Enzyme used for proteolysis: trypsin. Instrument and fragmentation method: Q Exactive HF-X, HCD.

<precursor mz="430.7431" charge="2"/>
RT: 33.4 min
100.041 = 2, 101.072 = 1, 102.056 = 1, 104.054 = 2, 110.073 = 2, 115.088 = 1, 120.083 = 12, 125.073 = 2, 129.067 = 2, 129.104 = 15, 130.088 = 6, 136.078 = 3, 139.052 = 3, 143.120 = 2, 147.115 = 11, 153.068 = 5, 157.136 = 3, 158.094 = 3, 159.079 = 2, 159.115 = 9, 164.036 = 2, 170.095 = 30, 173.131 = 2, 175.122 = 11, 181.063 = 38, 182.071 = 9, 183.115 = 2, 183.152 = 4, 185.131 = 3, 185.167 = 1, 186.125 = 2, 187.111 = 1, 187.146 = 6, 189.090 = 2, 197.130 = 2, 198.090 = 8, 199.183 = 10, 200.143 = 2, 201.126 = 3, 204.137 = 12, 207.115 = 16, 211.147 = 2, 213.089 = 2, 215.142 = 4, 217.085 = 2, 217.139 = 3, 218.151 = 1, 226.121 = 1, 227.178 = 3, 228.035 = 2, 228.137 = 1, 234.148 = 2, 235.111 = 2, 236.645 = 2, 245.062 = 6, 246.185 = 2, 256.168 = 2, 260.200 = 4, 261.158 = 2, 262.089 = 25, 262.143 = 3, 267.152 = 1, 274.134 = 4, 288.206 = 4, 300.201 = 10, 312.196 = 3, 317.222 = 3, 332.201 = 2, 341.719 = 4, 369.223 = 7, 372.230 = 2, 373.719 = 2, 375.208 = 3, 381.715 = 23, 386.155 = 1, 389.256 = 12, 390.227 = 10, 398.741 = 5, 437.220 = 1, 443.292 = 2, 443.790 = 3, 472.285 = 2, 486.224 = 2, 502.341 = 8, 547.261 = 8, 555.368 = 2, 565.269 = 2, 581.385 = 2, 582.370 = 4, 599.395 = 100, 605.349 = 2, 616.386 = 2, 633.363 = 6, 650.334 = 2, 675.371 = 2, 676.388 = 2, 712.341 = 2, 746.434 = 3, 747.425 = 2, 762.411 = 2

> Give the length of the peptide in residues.
The peptide has 7 residues.

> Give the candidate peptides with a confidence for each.
NM[+15.9949]PITIR (99%)

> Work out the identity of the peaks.
- y5, 599.395
- b2, 262.089
- y3, 389.256
- y1, 175.122
- y5^2+, 300.201
- b2-CH4SO, 198.090
- y4, 502.341
- b2-NH3, 245.062
- parent-CH4SO^2+, 398.741
- y2, 288.206
- y5-NH3, 582.370
- y6-CH4SO^2+, 341.719
- internal PIT, 312.196
- y1-NH3, 158.094
- y6, 746.434
- Imm-M, 104.054
- y5-H2O, 581.385
- y6^2+, 373.719
- y3-NH3, 372.230

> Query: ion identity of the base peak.
Assignment for m/z 599.395: y5, i.e. the last 5 residues (PITIR), charge 1+.

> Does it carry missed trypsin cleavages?
Zero.

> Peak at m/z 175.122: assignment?
What appears at m/z 175.122 is y1, namely the last residue (R), charge 1+.